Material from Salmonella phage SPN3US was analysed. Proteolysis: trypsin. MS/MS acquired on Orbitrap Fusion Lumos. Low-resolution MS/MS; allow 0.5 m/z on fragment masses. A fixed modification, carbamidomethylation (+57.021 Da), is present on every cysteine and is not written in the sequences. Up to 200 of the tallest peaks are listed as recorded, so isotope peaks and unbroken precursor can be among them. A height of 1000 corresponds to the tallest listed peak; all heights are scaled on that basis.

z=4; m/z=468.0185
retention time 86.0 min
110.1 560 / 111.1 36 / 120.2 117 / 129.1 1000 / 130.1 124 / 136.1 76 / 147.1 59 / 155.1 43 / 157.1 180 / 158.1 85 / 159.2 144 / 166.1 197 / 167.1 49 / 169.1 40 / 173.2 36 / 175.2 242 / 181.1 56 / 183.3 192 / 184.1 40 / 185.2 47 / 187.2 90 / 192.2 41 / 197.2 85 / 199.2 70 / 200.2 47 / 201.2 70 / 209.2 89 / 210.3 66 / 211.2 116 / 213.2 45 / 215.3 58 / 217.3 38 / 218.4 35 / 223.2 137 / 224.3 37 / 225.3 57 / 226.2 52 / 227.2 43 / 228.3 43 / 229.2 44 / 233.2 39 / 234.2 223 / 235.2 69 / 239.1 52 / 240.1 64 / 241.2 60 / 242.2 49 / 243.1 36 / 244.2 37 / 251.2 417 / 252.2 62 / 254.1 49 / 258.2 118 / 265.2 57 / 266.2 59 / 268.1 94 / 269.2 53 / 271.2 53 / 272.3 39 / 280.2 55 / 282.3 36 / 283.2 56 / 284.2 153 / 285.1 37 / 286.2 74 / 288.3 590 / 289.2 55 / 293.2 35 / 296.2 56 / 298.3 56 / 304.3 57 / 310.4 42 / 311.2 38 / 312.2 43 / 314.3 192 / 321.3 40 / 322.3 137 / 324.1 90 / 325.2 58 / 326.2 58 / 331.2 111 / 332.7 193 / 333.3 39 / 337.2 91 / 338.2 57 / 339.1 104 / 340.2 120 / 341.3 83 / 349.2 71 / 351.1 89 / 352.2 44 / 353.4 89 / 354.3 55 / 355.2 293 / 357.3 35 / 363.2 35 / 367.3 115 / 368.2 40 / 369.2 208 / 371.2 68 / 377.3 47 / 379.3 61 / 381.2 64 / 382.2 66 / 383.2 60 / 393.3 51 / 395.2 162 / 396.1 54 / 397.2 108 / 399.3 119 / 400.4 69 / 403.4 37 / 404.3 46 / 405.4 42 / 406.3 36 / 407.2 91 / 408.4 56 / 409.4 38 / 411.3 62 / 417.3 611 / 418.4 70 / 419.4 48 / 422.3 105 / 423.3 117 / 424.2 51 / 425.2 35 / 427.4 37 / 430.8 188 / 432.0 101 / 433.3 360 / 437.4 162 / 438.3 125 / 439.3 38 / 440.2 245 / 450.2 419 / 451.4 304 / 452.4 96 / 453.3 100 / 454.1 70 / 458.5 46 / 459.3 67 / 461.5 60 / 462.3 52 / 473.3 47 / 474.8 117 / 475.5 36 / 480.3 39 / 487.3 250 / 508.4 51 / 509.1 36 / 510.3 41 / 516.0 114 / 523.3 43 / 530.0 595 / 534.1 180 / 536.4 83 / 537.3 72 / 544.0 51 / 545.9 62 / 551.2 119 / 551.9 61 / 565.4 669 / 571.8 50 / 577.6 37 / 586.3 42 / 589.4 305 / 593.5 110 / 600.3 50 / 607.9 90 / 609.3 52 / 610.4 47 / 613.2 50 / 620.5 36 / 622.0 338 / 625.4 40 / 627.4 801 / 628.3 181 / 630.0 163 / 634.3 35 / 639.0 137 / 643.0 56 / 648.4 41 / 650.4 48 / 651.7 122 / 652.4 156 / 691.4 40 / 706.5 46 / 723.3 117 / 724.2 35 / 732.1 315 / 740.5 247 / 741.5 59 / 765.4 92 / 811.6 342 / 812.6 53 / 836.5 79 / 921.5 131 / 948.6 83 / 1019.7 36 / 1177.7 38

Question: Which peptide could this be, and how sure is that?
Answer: GVIHWVSAAHALPIEIR
Confidence: high, 99%

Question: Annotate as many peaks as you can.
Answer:
mz,ion
110.1,imm(H)
129.1,a(2)
157.1,b(2)
159.2,imm(W)
175.2,y(1)
209.2,y(3)++
288.3,y(2)
314.3,y(5)++
399.3,y(3)-H2O
407.2,b(4)
417.3,y(3)
418.4,y(3) isotope
474.8,y(8)++
530.0,b(10)++
565.4,b(11)++
589.4,y(11)++
593.5,b(5)
622.0,b(12)++
627.4,y(5)
628.3,y(5) isotope
639.0,y(12)++
732.1,y(13)++
740.5,y(6)
741.5,y(6) isotope
811.6,y(7)
812.6,y(7) isotope
921.5,b(9)
948.6,y(8)
1019.7,y(9)
1177.7,y(11)

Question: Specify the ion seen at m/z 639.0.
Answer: The identity of the m/z 639.0 peak is y(12)++: the last 12 residues (VSAAHALPIEIR), charge 2+.

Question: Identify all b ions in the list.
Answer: b2, b4, b5, b9, b10, b11 and b12.

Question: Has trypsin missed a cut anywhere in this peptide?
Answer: None.

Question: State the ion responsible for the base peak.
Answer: The m/z 129.1 peak is a(2), meaning the first 2 residues (GV), charge 1+, minus CO.